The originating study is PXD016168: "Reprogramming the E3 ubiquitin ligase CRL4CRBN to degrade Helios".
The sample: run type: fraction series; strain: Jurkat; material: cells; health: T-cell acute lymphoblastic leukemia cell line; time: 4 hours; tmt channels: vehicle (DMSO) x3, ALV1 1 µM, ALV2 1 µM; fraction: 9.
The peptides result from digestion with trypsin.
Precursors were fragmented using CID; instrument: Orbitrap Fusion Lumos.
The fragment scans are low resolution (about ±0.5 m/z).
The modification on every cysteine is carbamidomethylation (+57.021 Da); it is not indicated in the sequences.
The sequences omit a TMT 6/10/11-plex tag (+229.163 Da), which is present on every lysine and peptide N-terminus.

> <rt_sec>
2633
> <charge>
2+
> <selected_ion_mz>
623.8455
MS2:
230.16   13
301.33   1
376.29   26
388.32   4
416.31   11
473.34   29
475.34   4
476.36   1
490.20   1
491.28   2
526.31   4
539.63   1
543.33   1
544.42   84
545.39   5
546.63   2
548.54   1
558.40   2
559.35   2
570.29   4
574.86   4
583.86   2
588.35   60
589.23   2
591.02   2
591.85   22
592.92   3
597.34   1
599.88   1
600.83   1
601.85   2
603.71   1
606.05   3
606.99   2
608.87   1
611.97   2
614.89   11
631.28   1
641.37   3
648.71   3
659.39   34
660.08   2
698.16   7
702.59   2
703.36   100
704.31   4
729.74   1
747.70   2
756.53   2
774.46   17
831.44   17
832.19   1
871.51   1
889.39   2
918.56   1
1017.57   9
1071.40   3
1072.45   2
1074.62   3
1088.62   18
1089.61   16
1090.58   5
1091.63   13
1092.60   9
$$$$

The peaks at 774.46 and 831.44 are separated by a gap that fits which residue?
The interval measures 56.98 and matches glycine (G), residue mass 57.02.

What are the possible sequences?
WGDDAPK, 0.99

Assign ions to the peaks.
703.36 = b4, 544.42 = y3, 588.35 = b3, 659.39 = y4, 473.34 = b2 or y2, 376.29 = y1, 831.44 = y6, 774.46 = y5, 614.89 = precursor-H2O^2, 416.31 = b1, 545.39 = y3 iso1, 704.31 = b4 iso1, 526.31 = y3-H2O, 388.32 = a1, 570.29 = b3-H2O, 641.37 = y4-H2O, 589.23 = b3 iso1

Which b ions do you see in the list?
b1, b3 and b4.

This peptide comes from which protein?
Integrator complex subunit 4 (INTS4, Q96HW7), residues 354 to 360.